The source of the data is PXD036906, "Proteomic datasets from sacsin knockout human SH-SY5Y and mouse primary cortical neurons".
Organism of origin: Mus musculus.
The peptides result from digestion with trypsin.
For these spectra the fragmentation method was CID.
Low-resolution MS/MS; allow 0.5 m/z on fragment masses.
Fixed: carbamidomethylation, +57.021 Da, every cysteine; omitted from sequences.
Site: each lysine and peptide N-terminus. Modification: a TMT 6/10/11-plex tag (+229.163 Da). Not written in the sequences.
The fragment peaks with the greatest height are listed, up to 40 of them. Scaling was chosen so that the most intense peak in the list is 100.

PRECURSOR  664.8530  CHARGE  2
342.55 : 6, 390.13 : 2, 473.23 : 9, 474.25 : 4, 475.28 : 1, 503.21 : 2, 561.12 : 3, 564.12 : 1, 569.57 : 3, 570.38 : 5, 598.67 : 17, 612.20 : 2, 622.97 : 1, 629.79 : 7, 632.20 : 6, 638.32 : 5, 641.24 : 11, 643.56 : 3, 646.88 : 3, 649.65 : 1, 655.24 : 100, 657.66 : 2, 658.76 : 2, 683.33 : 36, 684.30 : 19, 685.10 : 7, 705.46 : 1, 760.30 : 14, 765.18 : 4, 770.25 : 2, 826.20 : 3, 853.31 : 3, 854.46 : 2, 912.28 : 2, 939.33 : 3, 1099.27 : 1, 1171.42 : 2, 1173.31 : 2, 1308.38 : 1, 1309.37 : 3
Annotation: 826.20 (y7), 939.33 (y8 +L), 390.13 (b1 +C), 503.21 (b2 +L), 765.18 (b4 +YV), 912.28 (b5 +F), 638.32 (a3)
Candidate sequences:
1) CLYVFGGQR	0.90
Formula: C57[13C]4H94N15[15N]O15S; Monoisotopic mass: 1327.6910 Da; Precursor error: +0.3 ppm; From protein: Muskelin (Mkln1, O89050); Neutral mass: 1327.691 Da; Residues whose order the peaks leave open: Y3-V4, G6-R9